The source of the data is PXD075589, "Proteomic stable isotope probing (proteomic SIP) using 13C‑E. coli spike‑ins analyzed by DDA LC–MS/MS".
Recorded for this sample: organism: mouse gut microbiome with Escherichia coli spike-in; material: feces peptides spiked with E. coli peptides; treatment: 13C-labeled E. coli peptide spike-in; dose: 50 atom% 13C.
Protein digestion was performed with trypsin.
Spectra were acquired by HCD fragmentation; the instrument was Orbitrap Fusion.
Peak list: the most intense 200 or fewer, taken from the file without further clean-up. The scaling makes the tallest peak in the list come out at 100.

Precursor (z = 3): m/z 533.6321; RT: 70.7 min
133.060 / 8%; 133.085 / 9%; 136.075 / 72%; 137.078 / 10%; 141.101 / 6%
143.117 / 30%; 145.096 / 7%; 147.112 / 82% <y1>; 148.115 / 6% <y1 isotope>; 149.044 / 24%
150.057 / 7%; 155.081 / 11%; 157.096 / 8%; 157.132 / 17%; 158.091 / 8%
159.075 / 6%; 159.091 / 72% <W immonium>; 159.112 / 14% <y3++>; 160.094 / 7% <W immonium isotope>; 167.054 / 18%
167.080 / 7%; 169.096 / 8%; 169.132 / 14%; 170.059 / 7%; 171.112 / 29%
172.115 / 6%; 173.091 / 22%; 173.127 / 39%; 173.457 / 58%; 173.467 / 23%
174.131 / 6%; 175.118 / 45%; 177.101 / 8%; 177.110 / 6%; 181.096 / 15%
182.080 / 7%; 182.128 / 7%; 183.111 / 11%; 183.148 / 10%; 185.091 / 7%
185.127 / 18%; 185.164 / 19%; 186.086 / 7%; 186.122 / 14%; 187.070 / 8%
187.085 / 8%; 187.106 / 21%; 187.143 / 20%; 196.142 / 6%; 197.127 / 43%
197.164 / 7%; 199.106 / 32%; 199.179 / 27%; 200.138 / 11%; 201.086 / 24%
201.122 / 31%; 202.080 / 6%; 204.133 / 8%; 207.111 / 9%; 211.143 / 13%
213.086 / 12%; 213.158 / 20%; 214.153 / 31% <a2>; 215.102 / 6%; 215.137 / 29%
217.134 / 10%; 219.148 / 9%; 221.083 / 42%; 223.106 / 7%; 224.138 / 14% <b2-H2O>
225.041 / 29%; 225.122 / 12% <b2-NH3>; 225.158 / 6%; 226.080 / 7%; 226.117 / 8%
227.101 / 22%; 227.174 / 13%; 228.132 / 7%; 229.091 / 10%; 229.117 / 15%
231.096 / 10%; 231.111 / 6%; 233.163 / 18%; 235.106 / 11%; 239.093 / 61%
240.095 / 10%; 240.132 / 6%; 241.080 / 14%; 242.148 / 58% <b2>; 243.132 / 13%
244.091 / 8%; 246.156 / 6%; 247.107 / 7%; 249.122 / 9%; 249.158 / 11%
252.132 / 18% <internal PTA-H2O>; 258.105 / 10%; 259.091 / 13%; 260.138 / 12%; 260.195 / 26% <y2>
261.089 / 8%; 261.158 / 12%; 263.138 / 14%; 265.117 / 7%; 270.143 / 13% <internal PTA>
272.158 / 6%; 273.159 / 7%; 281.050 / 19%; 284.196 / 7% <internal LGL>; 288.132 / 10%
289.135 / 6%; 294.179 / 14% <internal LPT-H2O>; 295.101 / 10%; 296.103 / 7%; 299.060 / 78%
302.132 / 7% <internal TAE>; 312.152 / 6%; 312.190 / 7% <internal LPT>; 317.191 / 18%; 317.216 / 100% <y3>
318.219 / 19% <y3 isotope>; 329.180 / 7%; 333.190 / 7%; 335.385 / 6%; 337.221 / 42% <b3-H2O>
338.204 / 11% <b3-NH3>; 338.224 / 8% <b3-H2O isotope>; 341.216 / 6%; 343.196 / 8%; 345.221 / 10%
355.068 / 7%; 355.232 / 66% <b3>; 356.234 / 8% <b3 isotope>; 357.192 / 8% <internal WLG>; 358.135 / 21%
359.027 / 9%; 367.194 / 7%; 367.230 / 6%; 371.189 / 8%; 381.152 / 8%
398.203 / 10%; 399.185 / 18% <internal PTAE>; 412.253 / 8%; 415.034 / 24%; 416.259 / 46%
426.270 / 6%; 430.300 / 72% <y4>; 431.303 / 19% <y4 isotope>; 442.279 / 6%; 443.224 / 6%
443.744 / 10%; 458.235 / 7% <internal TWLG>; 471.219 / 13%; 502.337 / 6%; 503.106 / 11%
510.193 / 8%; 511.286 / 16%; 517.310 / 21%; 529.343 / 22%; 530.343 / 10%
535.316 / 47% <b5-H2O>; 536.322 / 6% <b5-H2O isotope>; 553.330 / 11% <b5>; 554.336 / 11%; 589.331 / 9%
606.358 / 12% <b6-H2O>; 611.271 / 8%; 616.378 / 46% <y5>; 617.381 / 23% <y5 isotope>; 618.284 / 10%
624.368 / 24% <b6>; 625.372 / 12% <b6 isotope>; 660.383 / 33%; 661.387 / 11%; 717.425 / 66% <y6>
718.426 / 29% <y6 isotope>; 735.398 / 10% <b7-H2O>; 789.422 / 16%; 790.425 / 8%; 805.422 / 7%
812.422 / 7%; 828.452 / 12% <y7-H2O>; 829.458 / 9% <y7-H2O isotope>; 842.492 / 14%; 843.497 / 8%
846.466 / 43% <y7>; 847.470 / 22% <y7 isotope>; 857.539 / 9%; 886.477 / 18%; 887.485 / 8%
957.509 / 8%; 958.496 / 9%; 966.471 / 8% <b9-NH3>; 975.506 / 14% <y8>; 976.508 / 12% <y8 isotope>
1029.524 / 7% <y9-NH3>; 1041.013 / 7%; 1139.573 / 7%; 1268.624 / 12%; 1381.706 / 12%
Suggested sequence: QILPTAEETWLGLK, 99%
Mods: none
Formula: C74H119N17O22
Monoisotopic mass: 1597.8716 Da
Explained intensity: 35%
Bonds covered: 11 of 13
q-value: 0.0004
Measured neutral mass: 1597.874 Da
Order taken from the database: Q1-I2, P4-T5